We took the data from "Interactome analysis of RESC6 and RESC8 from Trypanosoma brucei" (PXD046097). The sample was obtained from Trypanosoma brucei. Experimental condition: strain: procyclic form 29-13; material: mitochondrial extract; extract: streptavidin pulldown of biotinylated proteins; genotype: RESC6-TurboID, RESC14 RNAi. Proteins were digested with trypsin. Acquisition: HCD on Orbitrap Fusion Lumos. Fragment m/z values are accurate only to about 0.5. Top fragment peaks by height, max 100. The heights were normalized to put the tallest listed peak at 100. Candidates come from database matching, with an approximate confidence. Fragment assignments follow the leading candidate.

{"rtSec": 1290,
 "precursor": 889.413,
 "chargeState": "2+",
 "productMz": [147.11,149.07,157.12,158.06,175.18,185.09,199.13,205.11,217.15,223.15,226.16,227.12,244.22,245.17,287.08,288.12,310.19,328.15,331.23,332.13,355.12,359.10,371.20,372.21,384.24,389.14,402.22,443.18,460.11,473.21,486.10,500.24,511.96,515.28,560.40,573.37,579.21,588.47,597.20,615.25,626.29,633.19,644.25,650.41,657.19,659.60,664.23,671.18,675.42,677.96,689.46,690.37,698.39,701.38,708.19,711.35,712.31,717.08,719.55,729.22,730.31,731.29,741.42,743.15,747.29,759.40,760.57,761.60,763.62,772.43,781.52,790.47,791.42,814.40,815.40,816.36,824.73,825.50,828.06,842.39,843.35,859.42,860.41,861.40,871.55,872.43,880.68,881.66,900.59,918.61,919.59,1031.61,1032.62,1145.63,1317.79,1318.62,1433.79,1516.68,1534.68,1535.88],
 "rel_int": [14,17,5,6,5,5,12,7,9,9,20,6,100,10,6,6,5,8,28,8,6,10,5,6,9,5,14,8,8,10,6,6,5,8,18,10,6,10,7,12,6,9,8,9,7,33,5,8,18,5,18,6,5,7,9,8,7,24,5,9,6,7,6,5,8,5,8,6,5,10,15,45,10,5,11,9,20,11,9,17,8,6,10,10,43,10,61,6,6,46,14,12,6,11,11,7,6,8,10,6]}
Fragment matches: 147.11 is y(1), 244.22 is y(2), 331.23 is y(3), 402.22 is y(4), 473.21 is y(5), 560.40 is y(6), 689.46 is y(7), 790.47 is y(8), 918.61 is y(9), 1031.61 is y(10), 1145.63 is y(11), 573.37 is y(11)++, 1317.79 is y(13), 659.60 is y(13)++, 717.08 is y(14)++, 781.52 is y(15)++, 217.15 is b(2), 633.19 is b(6), 747.29 is b(7), 860.41 is b(8), 1534.68 is b(15), 226.16 is y(2)-H2O, 384.24 is y(4)-H2O, 900.59 is y(9)-H2O, 650.41 is y(13)-H2O++, 199.13 is b(2)-H2O, 328.15 is b(3)-H2O, 443.18 is b(4)-H2O, 500.24 is b(5)-H2O, 615.25 is b(6)-H2O, 729.22 is b(7)-H2O, 842.39 is b(8)-H2O, 1516.68 is b(15)-H2O, 772.43 is y(8)-H2O or y(15)-H2O++, 880.68 is parent-H2O++, 690.37 is y(7) M+1, 791.42 is y(8) M+1, 919.59 is y(9) M+1, 1032.62 is y(10) M+1, 1318.62 is y(13) M+1, 1535.88 is b(15) M+1
Candidate: ESEDGDNIKTESAASPK (very high)
Modified residues: none | Molecular formula: C71H116N20O33 | Theoretical neutral mass: 1776.8014 Da | Explained intensity: 59% | Bond coverage: 14 of 16 | Protein match: Metalloprotease, putative (Tb11.01.6360, Q381W2) | Taxon: Trypanosoma brucei | Observed mass: 1776.811 Da | Residues the ladder does not order: E1-S2, G5-D6